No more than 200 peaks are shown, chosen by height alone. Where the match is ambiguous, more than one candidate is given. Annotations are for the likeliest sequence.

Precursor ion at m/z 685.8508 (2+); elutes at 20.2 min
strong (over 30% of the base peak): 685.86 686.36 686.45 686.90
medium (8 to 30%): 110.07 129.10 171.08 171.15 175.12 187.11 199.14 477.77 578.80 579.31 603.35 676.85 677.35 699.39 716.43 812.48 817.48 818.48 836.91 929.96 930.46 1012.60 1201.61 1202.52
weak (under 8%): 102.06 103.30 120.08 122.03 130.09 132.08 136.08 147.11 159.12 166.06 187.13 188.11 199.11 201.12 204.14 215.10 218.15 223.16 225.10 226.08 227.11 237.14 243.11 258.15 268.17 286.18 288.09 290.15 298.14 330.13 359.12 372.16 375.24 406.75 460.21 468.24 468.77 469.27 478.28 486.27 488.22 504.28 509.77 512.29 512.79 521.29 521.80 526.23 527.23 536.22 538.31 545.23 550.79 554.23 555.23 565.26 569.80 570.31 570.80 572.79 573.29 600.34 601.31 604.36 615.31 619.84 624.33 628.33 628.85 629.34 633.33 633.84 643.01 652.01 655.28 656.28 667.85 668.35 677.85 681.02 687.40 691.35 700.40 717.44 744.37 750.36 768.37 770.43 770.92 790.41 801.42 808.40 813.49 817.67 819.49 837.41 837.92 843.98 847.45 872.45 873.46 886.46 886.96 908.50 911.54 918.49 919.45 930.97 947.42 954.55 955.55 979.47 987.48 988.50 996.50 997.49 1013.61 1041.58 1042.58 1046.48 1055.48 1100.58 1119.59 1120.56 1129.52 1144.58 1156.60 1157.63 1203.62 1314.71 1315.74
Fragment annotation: 175.12 is y1, 375.24 is y3, 504.28 is y4, 603.35 is y5, 716.43 is y6, 817.48 is y7, 954.55 is y8, 477.77 is y8^2, 1041.58 is y9, 521.29 is y9^2, 1156.60 is y10, 578.80 is y10^2, 628.33 is y11^2, 215.10 is b2, 330.13 is b3, 554.23 is b5, 655.28 is b6, 768.37 is b7, 486.27 is y4-18, 468.77 is y8-18^2, 512.29 is y9-18^2, 569.80 is y10-18^2, 536.22 is b5-18, 750.36 is b7-18, 187.11 is a2, 526.23 is a5, 676.85 is parent-18^2, 677.35 is parent-17^2, 685.86 is parent^2, 201.12 is SI internal, 225.10 is SH internal, 102.06 is E immonium, 110.07 is H immonium, 188.11 is a2 13C, 469.27 is y8-18^2 13C, 512.79 is y9-18^2 13C, 555.23 is b5 13C, 570.31 is y10-18^2 13C, 579.31 is y10^2 13C, 604.36 is y5 13C, 677.85 is parent-17^2 13C, 686.36 is parent^2 13C, 717.44 is y6 13C, 818.48 is y7 13C, 819.49 is y7 13C2, 955.55 is y8 13C, 1042.58 is y9 13C
Peptide matches:
- DVDSHTLVESIR | confident
Modifications: none | Elemental formula: C57H95N17O22 | Error: +2.4 ppm | Explained intensity: 42% | Bonds covered: 10 of 11 | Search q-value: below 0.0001 | Taxon: Acididesulfobacillus acetoxydans | Measured neutral mass: 1369.687 Da
Looks chimeric with: NQEFHSGFVTVIGRPNAGK/3 at m/z 686.69, with 147.11 is y1, 204.14 is y2, 243.11 is b2, 656.28 is b5, 699.39 is y7, 812.48 is y8, 911.54 is y9, 1012.60 is y10, 1046.48 is b9

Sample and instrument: Source organism: Acididesulfobacillus acetoxydans. Sample details: strain: DSM 29876; material: cells; medium: anoxic basal medium with glycerol and yeast extract; time: mid-exponential phase; treatment: nitrate as electron acceptor (20 mM nitrate). Protein digestion was performed with trypsin. Peptides were fragmented with HCD and the spectra were recorded on Orbitrap Exploris 480.